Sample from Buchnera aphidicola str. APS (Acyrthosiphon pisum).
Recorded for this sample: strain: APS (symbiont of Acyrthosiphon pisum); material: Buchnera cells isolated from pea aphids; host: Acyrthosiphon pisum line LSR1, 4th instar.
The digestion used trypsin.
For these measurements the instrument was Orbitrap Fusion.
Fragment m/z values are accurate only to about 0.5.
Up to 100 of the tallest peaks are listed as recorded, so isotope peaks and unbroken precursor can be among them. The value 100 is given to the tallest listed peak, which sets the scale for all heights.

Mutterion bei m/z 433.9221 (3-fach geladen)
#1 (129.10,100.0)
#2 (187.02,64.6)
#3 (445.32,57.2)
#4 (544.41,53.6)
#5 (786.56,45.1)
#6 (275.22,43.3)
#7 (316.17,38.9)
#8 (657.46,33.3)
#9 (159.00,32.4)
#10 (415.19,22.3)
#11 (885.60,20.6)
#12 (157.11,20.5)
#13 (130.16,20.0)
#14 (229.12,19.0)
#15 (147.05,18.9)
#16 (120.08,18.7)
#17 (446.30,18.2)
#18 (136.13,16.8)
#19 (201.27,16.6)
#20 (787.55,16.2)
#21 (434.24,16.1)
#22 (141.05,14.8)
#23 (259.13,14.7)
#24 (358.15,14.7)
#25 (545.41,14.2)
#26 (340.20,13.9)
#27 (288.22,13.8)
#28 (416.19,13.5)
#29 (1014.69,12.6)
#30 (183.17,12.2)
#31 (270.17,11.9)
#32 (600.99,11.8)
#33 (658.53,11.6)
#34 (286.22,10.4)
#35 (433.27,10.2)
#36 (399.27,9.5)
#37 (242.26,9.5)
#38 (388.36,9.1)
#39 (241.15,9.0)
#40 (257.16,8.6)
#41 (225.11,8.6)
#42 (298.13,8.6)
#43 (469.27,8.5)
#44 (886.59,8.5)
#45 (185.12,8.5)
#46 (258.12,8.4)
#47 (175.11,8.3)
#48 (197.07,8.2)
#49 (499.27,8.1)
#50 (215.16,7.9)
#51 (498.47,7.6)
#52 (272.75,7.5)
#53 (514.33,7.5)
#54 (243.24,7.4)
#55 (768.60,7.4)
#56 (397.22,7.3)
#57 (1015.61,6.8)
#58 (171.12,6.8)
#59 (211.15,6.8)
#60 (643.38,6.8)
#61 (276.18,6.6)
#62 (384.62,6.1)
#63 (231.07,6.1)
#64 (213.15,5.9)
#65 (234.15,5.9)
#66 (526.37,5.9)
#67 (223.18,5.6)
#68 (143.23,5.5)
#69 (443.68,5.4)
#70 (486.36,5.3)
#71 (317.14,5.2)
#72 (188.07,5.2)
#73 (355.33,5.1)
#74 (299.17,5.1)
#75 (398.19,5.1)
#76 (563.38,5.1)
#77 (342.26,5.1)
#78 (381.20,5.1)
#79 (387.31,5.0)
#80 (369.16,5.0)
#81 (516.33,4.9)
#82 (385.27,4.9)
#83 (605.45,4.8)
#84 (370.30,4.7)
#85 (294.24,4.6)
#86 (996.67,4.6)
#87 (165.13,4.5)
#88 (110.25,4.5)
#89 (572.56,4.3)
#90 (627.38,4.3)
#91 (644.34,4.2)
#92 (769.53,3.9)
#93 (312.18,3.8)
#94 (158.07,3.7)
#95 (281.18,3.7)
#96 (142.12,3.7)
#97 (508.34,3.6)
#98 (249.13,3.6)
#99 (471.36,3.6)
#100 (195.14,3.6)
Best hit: VGEEVEIVGIKK
Conf.: high, 99%
Elemental formula: C58H102N14O19 | Calculated monoisotopic mass: 1298.7446 Da | Precursor error: -0.1 ppm | Bonds covered: 11 of 11 | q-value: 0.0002 | Source protein: Elongation factor Tu (tuf, O31297) | Precursor neutral mass: 1298.744 Da
Ion assignments:
147.05 y1
275.22 y2
388.36 y3
445.32 y4
223.18 y4^2
544.41 y5
272.75 y5^2
657.46 y6
786.56 y7
885.60 y8
1014.69 y9
600.99 y11^2
157.11 b2
286.22 b3
415.19 b4
514.33 b5
643.38 b6
526.37 y5-18
397.22 b4-18
129.10 a2 or y1-18
446.30 y4 isotope
545.41 y5 isotope
658.53 y6 isotope
787.55 y7 isotope
886.59 y8 isotope
1015.61 y9 isotope